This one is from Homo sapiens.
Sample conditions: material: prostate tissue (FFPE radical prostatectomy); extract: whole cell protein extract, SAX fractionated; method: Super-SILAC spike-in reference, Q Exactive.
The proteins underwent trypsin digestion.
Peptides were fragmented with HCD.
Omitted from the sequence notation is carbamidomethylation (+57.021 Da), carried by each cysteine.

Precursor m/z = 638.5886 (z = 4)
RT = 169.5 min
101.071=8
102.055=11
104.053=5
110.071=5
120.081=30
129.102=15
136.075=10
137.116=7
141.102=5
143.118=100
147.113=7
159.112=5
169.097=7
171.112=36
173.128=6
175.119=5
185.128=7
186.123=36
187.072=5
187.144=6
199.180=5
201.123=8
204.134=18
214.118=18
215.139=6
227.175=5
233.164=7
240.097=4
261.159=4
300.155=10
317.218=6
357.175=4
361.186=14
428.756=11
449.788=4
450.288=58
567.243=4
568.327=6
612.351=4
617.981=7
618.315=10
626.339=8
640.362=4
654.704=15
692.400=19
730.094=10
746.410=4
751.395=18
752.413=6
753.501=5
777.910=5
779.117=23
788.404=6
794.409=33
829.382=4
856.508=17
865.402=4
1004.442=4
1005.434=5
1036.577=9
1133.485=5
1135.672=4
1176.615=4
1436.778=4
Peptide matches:
1. GLEGTIRSDMDQIVNSKNYLIGK	0.90
Modified residues: none
Calculated monoisotopic mass: 2550.3112 Da
From protein: Protein Niban 1 (NIBAN1, Q9BZQ8)
Location: 304-326
Observed mass: 2550.325 Da
Fragment annotation: 147.113 y1 | 204.134 y2 | 317.218 y3 | 159.112 y3^2 | 1036.577 y9 | 568.327 y10^2 | 746.410 y13^2 | 751.395 y20^3 | 794.409 y21^3 | 171.112 b2 | 300.155 b3 | 357.175 b4 | 129.102 y1-18 | 186.123 y2-18 | 143.118 a2 | 101.071 imm Q | 102.055 imm E | 104.053 imm M | 136.075 imm Y